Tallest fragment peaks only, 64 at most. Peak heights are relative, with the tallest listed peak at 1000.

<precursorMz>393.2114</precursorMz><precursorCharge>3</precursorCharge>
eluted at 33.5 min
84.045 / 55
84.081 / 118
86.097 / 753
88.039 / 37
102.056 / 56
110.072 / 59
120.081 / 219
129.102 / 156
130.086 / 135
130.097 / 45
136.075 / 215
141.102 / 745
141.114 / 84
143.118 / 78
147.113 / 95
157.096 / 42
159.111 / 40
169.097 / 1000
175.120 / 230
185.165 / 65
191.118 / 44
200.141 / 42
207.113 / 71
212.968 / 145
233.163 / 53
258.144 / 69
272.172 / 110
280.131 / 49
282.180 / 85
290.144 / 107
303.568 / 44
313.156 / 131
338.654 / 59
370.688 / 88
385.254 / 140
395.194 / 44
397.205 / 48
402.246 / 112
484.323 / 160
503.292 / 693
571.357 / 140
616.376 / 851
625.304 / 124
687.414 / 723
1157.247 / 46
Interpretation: TTASM(ox)VSVLPR
ID confidence: confident, 98%
Formula: C49H88N14O17S; Theoretical neutral mass: 1176.6173 Da; Error: -4.1 ppm; Protein match: Secernin-2 (SCRN2, F1N3R0); Residues: 285-295; Neutral mass: 1176.612 Da; Order taken from the database: T1-V6
Ions assigned: 86.097 is imm(L/I), 175.120 is y1, 484.323 is y4, 385.254 is y3, 571.357 is y5, 272.172 is y2

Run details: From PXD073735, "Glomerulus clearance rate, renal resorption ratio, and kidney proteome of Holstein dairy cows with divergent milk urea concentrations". Sample source (organism): Bos taurus. Sample conditions: strain: German Holstein; material: kidney cortex and medulla; medium: total mixed ration, 15% crude protein. Digestion protease: trypsin. The instrument was Q Exactive HF.